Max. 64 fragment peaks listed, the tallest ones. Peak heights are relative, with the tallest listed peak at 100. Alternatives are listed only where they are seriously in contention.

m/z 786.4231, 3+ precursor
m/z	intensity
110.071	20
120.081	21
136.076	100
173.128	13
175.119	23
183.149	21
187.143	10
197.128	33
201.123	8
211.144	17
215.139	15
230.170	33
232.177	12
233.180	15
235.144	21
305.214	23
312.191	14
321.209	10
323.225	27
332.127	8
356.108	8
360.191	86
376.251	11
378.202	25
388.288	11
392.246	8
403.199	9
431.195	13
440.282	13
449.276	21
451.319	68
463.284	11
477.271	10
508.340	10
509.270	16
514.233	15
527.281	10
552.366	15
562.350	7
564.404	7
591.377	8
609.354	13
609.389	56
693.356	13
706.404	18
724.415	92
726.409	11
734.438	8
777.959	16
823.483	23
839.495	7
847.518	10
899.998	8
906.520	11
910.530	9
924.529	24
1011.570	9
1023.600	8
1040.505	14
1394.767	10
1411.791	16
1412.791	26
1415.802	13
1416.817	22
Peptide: ITYVPITGGTPSM[Oxidation]VTVDGTK[TMTpro]
How sure: 50%
Other candidates: ITYVP[Oxidation]ITGGTPSMVTVDGTK[TMTpro] - 25%; ITYVPITGGTP[Oxidation]SMVTVDGTK[TMTpro] - 25%
The doubt is over which residue is modified.
Protein match: Tenascin (TNC, P24821)
Protein's organism: Homo sapiens
Precursor neutral mass: 2356.247 Da
Interpreted peaks for the leading candidate:
136.076: imm Y
724.415: y4
360.191: b3-H2O
451.319: y1
609.389: y3
197.128: b2-H2O
378.202: b3
924.529: y6
305.214: cleaved tag
823.483: y5
183.149: int. PI-CO
449.276: a4
706.404: y4-H2O
211.144: int. PI
215.139: b2
552.366: y2
312.191: int. PIT
431.195: int. PSM[Oxidation]V
173.128: int. VT-CO
906.520: y6-H2O
527.281: int. PITGGT
187.143: a2
477.271: b4
201.123: int. VT
332.127: int. PSM[Oxidation]
1023.600: y7
591.377: y3-H2O

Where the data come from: Sample source (organism): Homo sapiens. Digestion protease: trypsin. Instrument: Orbitrap Exploris 480 (fragmentation by HCD).